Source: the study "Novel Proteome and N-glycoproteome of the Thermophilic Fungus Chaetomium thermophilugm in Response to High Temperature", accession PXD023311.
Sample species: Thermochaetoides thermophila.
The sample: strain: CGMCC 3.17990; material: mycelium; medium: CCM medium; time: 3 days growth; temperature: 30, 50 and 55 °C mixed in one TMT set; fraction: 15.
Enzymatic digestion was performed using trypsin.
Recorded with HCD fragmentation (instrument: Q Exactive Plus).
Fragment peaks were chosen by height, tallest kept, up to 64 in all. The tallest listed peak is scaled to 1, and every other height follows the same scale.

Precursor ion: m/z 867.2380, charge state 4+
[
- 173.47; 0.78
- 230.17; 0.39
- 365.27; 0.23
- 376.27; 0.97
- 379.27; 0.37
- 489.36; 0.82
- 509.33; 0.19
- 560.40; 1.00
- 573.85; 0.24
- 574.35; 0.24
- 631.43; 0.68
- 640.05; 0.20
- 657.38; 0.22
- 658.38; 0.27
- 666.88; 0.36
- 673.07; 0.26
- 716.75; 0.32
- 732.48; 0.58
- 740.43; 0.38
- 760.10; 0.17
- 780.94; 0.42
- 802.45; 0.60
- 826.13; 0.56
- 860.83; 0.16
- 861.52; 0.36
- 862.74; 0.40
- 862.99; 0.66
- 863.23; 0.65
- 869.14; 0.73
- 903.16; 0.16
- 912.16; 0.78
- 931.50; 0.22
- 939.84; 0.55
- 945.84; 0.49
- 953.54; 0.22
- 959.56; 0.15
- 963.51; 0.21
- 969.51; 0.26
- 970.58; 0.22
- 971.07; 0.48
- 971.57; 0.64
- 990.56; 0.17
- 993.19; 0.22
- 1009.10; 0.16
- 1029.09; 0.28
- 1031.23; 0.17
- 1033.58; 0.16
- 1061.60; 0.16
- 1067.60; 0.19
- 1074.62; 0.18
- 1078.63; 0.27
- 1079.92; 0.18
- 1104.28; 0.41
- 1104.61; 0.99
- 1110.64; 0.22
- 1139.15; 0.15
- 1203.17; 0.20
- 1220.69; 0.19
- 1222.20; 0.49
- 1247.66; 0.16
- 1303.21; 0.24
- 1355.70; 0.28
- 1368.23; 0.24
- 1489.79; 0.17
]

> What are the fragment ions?
intact tag (230.17), y1 (376.27), b3++ (379.27), y2 (489.36), b5++ (509.33), y3 (560.40), b6++ (573.85), b6++ 13C (574.35), y4 (631.43), b11+++ (640.05), b8++ (666.88), b12+++ (673.07), b13+++ (716.75), y5 (732.48), b14+++ (740.43), b10++ (780.94), b16+++ (802.45), b17+++ (826.13), y6 (861.52), prec-H2O++++ (862.74), prec-NH3++++ (862.99), prec-NH3++++ 13C (863.23), b18+++ (869.14), b19+++ (912.16), b20+++ (945.84), y14++ (953.54), b11++ (959.56), b21+++ (969.51), y7 (990.56), b22+++ (993.19), b12++ (1009.10), y8 (1061.60), y16++ (1067.60), b13++ (1074.62), b16++ (1203.17), y10 (1247.66), b18++ (1303.21)

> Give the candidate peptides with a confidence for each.
[TMT6plex]-GK[TMT6plex]IPYEADLDK[TMT6plex]VMAGEAEETAAIK[TMT6plex]
Estimated confidence: 99%
Could also be: none in contention

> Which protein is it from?
2-nitropropane dioxygenase-like protein (CTHT_0038630, G0S8M6, Chaetomium thermophilum), residues 289 to 312.

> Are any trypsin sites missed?
Number missed: 2, directly after K2 and K11.

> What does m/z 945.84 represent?
The ion b20+++ gives the peak at m/z 945.84; it corresponds to the first 20 residues (GKIPYEADLDKVMAGEAEET), charge 3+.

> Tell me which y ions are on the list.
y1, y2, y3, y4, y5, y6, y7, y8, y10, y14 and y16.